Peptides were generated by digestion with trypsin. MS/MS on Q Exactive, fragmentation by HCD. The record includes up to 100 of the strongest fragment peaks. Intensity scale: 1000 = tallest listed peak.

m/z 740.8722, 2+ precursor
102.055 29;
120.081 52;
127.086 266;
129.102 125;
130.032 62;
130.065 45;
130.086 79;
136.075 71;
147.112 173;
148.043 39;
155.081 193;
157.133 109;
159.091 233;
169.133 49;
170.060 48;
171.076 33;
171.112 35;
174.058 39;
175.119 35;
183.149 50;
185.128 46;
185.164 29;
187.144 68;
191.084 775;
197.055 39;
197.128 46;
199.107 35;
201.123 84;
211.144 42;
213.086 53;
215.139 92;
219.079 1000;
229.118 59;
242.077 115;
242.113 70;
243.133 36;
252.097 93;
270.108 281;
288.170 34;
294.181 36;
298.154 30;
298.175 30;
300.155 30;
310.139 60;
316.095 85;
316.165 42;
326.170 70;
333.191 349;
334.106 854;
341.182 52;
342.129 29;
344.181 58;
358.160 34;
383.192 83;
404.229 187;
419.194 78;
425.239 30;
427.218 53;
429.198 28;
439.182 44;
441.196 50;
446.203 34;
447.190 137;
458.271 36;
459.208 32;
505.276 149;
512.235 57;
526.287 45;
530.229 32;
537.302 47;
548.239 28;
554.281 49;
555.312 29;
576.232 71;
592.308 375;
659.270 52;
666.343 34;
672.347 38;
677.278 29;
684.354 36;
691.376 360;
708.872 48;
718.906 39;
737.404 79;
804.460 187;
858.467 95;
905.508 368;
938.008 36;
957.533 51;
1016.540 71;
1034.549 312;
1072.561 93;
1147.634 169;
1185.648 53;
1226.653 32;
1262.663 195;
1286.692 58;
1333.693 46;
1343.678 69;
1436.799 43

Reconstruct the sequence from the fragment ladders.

The uncharged mass of the precursor at m/z 740.8722 (2+) is 1479.730 Da.

y ladder as read from the C-terminus, with water plus a proton (19.018) as the base:
y1 147.112: +128.094 = K
y2 333.191: +186.079 = W
y3 404.229: +71.038 = A
y4 505.276: +101.047 = T
y5 592.308: +87.032 = S
y6 691.376: +99.068 = V
y7 804.460: +113.084 = L/I
y8 905.508: +101.048 = T
y9 1034.549: +129.041 = E
y10 1147.634: +113.085 = L/I
y11 1262.663: +115.029 = D
y12 1333.693: +71.030 = A
Subtracting the last y ion from MH+: 147.04 = M(+15.99)

Here is the b series, read from the N-terminus and starting from a proton (1.007):
b2 219.079: +218.072 = maybe A + M(+15.99), or M + S; order not shown
b3 334.106: +115.027 = D
b4 447.190: +113.084 = L/I
b5 576.232: +129.042 = E
b6 677.278: +101.046 = T

Match = M[+15.9949]ADLETIVSTAWK, mass (calc.) = 1479.728 Da. The steps do not tell L from I, so the letters chosen there are not shown by the ladders.

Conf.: firm
Interpreted peaks: 147.112 is y1 +K, 333.191 is y2 +W, 404.229 is y3 +A, 505.276 is y4 +T, 592.308 is y5 +S, 691.376 is y6 +V, 804.460 is y7 +I, 905.508 is y8 +T, 1034.549 is y9 +E, 1147.634 is y10 +L, 1262.663 is y11 +D, 1333.693 is y12 +A, 219.079 is b2 +M[+15.9949]A, 334.106 is b3 +D, 447.190 is b4 +L, 576.232 is b5 +E, 677.278 is b6 +T, 129.102 is y1-H2O, 130.086 is y1-NH3, 316.165 is y2-NH3, 1016.540 is y9-H2O, 155.081 is b2-CH4SO, 270.108 is b3-CH4SO, 316.095 is b3-H2O, 383.192 is b4-CH4SO, 512.235 is b5-CH4SO, 659.270 is b6-H2O, 191.084 is a2, 419.194 is a4, 548.239 is a5, 708.872 is parent-CH4SO^2+, 187.144 is int(TI-CO), 197.128 is int(TI-H2O), 201.123 is int(DL-CO), 215.139 is int(TI), 229.118 is int(DL), 243.133 is int(LE), 300.155 is int(ADL), 326.170 is int(LET-H2O), 344.181 is int(LET), 358.160 is int(DLE), 429.198 is int(ADLE), 446.203 is int(STAW), 459.208 is int(DLET), 102.055 is immonium E, 159.091 is immonium W